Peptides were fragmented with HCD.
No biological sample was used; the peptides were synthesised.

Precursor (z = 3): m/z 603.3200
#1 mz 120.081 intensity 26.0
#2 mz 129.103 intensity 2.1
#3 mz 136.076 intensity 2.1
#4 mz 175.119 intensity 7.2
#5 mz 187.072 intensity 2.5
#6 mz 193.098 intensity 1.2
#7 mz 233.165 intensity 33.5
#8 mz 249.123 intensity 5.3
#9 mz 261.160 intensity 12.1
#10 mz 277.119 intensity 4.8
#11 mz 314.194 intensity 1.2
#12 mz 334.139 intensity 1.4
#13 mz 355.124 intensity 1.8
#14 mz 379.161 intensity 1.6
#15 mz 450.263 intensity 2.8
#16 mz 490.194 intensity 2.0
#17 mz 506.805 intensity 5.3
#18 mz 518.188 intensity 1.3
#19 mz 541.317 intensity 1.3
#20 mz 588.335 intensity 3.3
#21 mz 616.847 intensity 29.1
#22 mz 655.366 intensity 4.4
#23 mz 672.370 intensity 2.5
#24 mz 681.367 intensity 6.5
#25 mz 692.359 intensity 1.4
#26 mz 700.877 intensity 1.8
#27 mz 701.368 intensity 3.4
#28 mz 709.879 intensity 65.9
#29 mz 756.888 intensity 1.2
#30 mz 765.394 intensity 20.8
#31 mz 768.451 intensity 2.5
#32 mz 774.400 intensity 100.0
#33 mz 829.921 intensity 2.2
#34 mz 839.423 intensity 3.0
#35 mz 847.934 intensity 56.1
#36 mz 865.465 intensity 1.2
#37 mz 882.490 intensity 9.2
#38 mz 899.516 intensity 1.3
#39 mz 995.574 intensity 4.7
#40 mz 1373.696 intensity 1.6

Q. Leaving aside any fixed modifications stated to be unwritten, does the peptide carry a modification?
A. Negative.

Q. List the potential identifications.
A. IFEGEGYINLNQVRR
Confidence in the match: very strong

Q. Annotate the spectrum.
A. y(13)++ (774.400), y(12)++ (709.879), y(14)++ (847.934), a(2)+ (233.165), y(10)++ (616.847), imm. F (120.081), y(13)-H2O++ (765.394), b(2)+ (261.160), y(7)-NH3+ (882.490), y(1)+ (175.119), y(11)++ (681.367), FE-CO internal (249.123), y(8)++ (506.805), FE internal (277.119), y(8)-NH3+ (995.574), y(5)-NH3+ (655.366), y(12)-NH3++ (701.368), y(9)++ (588.335), y(14)-NH3++ (839.423), y(7)++ (450.263), y(6)-NH3+ (768.451), EG internal (187.072), imm. Y (136.076), y(12)-H2O++ (700.877), FEG internal (334.139), y(4)-NH3+ (541.317), y(7)+ (899.516), y(2)-NH3+ (314.194)